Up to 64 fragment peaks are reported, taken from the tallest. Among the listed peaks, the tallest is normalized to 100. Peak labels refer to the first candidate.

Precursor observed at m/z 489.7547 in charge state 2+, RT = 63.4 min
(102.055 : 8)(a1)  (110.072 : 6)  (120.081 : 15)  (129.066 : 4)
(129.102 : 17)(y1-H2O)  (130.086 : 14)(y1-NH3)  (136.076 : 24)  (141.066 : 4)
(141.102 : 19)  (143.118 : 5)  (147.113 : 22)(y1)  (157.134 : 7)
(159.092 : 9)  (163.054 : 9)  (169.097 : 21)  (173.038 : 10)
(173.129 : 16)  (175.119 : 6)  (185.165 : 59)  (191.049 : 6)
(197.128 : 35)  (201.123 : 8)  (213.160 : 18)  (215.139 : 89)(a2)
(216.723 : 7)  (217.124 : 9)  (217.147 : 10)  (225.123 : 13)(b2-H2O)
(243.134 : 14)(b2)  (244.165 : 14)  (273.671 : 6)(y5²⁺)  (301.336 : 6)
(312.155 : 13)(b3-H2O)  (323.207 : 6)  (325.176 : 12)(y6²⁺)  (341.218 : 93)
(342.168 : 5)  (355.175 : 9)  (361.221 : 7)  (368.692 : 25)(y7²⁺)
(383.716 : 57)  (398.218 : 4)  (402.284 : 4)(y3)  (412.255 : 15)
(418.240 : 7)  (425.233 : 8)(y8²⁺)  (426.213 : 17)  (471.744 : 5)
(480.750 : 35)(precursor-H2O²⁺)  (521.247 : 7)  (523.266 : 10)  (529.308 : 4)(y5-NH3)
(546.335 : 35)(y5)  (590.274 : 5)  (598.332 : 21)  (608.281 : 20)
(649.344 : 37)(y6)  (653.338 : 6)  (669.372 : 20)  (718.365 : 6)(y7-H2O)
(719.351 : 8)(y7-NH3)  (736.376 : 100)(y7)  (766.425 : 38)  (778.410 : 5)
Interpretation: ELSCGSVRK [0.99]
Modified residues: none
Calculated mass: 977.4964 Da
Mass error: -1.6 ppm
Bond coverage: 6 of 8
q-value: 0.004
Source protein: Sodium/potassium-transporting ATPase subunit alpha-2 (Atp1a2, Q6PIE5)
Residues: 459-467
Organism: Mus musculus
Termini: one end was not made by the enzyme
Residues the ladder does not order: G5-S6, V7-R8

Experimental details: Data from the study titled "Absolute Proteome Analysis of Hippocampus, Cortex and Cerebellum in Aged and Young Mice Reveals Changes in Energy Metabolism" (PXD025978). The sample derives from Mus musculus. Digest: trypsin. Setup: Q Exactive HF, HCD.